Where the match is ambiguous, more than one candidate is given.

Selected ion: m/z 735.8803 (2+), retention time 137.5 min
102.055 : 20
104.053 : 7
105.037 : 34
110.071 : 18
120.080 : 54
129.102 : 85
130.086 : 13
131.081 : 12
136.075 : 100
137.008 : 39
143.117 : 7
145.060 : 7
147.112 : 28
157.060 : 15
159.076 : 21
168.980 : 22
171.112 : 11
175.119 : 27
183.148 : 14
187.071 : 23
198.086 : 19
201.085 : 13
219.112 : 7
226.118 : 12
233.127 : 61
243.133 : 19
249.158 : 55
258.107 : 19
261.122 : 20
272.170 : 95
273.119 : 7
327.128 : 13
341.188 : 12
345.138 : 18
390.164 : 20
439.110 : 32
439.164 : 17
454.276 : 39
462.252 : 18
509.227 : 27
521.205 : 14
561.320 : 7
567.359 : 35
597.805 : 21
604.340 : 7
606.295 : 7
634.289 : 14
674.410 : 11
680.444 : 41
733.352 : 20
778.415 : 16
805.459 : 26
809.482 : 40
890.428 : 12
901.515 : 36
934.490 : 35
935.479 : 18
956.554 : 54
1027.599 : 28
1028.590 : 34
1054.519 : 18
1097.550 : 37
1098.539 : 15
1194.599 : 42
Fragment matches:
y1 +K	147.112
y4 +VTN[+0.9840]	462.252
y5 +V	561.320
y6 +L	674.410
y7 +M	805.459
y8 +E	934.490
y9 +Y	1097.550
y10 +P	1194.599
y10++	597.805
y1-H2O	129.102
y1-NH3	130.086
a2	249.158
int(PYE)	390.164
int(PYEM)	521.205
int(PYEML)	634.289
int(PYEMLV)	733.352
E immonium	102.055
M immonium	104.053
Y immonium	136.075
Match: IYPYEMLVVTN[+0.9840]K
Probability correct: 95%
Modified residues: deamidation on N11 | Chemical formula: C69H107N13O20S | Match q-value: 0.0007 | Measured neutral mass: 1469.746 Da | Residues whose order the peaks leave open: I1-Y2, V9-N11

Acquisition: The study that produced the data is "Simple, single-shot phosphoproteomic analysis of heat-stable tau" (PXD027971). Species listed for the study: Macaca mulatta and Rattus norvegicus. The protease used was trypsin. Recorded on Q Exactive.